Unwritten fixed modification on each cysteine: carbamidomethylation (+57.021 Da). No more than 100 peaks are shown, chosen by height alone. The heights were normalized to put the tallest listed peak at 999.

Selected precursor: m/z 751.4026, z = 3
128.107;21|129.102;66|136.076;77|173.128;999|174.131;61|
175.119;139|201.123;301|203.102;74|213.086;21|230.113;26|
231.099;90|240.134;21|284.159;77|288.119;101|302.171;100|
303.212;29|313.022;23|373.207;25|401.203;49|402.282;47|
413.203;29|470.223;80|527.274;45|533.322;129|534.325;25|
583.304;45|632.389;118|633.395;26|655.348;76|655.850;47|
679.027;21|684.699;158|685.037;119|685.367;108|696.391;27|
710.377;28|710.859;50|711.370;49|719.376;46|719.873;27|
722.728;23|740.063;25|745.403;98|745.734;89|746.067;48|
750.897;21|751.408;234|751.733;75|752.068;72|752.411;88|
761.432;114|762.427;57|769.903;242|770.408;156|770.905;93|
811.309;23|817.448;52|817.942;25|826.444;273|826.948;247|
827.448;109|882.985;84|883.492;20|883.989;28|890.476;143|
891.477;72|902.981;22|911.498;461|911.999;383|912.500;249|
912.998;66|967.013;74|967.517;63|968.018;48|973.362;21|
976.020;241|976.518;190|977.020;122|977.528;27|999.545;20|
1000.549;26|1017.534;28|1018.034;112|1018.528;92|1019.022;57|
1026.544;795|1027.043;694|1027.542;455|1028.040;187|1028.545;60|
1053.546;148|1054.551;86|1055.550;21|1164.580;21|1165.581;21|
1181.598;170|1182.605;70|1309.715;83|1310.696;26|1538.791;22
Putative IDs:
- SITEGLLTQKQYEEVMVKR [secure, 99%]
Calculated monoisotopic mass: 2251.1882 Da
Precursor error: -1.0 ppm
Bonds covered: 17 of 18
Protein's organism: Homo sapiens
Observed mass: 2251.186 Da
Residues the ladder does not order: S1-I2
Explained peaks: 175.12 is y(1) | 303.21 is y(2) | 402.28 is y(3) | 533.32 is y(4) | 632.39 is y(5) | 761.43 is y(6) | 890.48 is y(7) | 1053.55 is y(8) | 527.27 is y(8)++ | 1181.60 is y(9) | 655.35 is y(10)++ | 719.38 is y(11)++ | 1538.79 is y(12) | 769.90 is y(12)++ | 826.44 is y(13)++ | 882.99 is y(14)++ | 911.50 is y(15)++ | 976.02 is y(16)++ | 1026.54 is y(17)++ | 684.70 is y(17)+++ | 201.12 is b(2) | 302.17 is b(3) | 1164.58 is y(9)-NH3 | 710.38 is y(11)-H2O++ | 710.86 is y(11)-NH3++ | 817.45 is y(13)-H2O++ | 902.98 is y(15)-NH3++ | 967.01 is y(16)-H2O++ | 1017.53 is y(17)-H2O++ | 1018.03 is y(17)-NH3++ | 284.16 is b(3)-H2O | 413.20 is b(4)-H2O | 470.22 is b(5)-H2O | 583.30 is b(6)-H2O | 696.39 is b(7)-H2O | 173.13 is a(2) | 745.40 is prec-H2O+++ | 751.41 is prec+++ | 203.10 is internal-TE-CO | 213.09 is internal-TE-H2O | 230.11 is internal-TQ | 231.10 is internal-TE | 288.12 is internal-TEG | 401.20 is internal-ITEG | 136.08 is immonium Y | 174.13 is a(2) iso1 | 534.33 is y(4) iso1 | 633.40 is y(5) iso1 | 655.85 is y(10)++ iso1 | 685.04 is y(17)+++ iso1 | 685.37 is y(17)+++ iso2 | 719.87 is y(11)++ iso1 | 745.73 is prec-H2O+++ iso1 | 746.07 is prec-H2O+++ iso2 | 770.41 is y(12)++ iso1 | 770.91 is y(12)++ iso2 | 817.94 is y(13)-H2O++ iso1 | 826.95 is y(13)++ iso1 | 827.45 is y(13)++ iso2 | 883.49 is y(14)++ iso1 | 883.99 is y(14)++ iso2 | 891.48 is y(7) iso1 | 912.00 is y(15)++ iso1 | 912.50 is y(15)++ iso2 | 913.00 is y(15)++ iso3 | 967.52 is y(16)-H2O++ iso1 | 968.02 is y(16)-H2O++ iso2 | 976.52 is y(16)++ iso1 | 977.02 is y(16)++ iso2 | 977.53 is y(16)++ iso3 | 1018.53 is y(17)-NH3++ iso1 | 1019.02 is y(17)-NH3++ iso2 | 1027.04 is y(17)++ iso1 | 1027.54 is y(17)++ iso2 | 1028.04 is y(17)++ iso3 | 1054.55 is y(8) iso1 | 1055.55 is y(8) iso2 | 1165.58 is y(9)-NH3 iso1 | 1182.61 is y(9) iso1

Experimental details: This sample is of Homo sapiens origin. The digesting enzyme was trypsin. Precursor fragmentation: HCD.